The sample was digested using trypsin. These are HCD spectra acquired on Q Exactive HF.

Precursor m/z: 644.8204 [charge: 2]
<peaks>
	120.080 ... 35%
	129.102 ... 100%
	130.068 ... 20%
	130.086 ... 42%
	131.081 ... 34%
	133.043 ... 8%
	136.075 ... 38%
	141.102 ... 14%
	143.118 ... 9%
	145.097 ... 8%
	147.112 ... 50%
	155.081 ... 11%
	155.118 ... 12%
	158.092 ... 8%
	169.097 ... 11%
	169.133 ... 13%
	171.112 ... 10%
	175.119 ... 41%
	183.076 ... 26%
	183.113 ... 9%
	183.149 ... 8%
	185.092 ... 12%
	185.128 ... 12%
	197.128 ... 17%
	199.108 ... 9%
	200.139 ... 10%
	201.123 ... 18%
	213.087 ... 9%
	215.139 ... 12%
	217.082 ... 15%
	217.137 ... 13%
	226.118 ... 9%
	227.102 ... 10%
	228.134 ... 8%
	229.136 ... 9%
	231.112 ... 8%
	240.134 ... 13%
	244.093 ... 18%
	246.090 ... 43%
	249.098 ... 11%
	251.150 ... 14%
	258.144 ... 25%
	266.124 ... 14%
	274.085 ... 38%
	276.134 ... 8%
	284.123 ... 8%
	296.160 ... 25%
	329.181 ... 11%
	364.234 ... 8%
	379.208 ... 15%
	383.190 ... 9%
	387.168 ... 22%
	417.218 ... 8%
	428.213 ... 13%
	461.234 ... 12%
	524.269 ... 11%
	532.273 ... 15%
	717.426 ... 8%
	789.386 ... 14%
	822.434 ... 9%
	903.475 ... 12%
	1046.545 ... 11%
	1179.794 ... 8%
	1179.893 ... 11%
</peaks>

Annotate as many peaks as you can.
[(147.112, "y1 +K"), (524.269, "y4 +FTE"), (789.386, "y6 +HQ"), (274.085, "b2 +[Delta:H(2)C(2)]-SC[Carbamidomethyl]"), (387.168, "b3 +L"), (383.190, "b6++ +LHQ"), (129.102, "y1-H2O"), (130.086, "y1-NH3"), (258.144, "y2-H2O"), (246.090, "a2"), (364.234, "internal LLH"), (379.208, "internal LHQ"), (120.080, "imm(F)"), (133.043, "imm(C(cam))")]

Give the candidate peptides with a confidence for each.
[Delta:H(2)C(2)]-SC[Carbamidomethyl]LLHQFTEK - fairly confident, 85%; or other - doubtful, 15%

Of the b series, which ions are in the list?
b2, b3 and b6.